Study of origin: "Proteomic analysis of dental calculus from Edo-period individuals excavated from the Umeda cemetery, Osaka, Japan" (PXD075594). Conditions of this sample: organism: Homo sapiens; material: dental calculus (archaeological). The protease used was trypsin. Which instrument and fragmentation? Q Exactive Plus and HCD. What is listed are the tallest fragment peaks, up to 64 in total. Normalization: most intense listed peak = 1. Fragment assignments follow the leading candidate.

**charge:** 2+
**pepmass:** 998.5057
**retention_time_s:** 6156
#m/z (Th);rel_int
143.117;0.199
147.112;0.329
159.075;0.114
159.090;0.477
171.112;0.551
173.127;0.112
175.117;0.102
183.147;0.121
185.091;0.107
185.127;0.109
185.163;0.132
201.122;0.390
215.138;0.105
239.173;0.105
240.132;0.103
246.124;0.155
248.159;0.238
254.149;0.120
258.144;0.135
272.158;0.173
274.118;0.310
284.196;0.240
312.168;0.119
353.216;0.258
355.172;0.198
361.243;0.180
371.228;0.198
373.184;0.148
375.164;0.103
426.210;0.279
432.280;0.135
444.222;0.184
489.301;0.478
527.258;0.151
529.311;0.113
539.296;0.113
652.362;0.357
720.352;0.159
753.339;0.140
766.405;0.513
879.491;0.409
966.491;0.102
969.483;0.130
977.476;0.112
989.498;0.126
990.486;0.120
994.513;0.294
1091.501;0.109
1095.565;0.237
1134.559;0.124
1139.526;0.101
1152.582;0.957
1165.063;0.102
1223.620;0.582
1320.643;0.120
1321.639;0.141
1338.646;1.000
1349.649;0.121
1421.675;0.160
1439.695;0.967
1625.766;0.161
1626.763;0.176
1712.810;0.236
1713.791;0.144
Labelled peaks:
y(1) +K	147.112
y(2) +T	248.159
y(3) +L	361.243
y(4) +A	432.280
y(5) +G	489.301
y(6) +Y	652.362
y(7) +N	766.405
y(8) +I	879.491
y(9) +D	994.513
y(10) +T	1095.565
y(11) +G	1152.582
y(12) +A	1223.620
y(13) +D	1338.646
y(14) +T	1439.695
y(14) 2+	720.352
y(15) +W	1625.766
y(16) +S	1712.810
b(2) +VA	171.112
b(3) +I	284.196
b(4) +S	371.228
y(13)-H2O	1320.643
y(14)-H2O	1421.675
b(4)-H2O	353.216
b(5)-H2O	539.296
a(2)	143.117
precursor-H2O 2+	989.498
int GT	159.075
int IS-CO	173.127
int AI	185.127
int IS	201.122
int LT	215.138
int SW-CO	246.124
int AIS-H2O	254.149
int AIS	272.158
int SW	274.118
int SWT	375.164
imm W	159.090
y(13)-H2O isotope	1321.639
y(15) isotope	1626.763
Peptide: VAISWTDAGTDINYGALTK
Reliability: 0.99
Next best: n/a
Modified residues: none; Error: +1.0 ppm; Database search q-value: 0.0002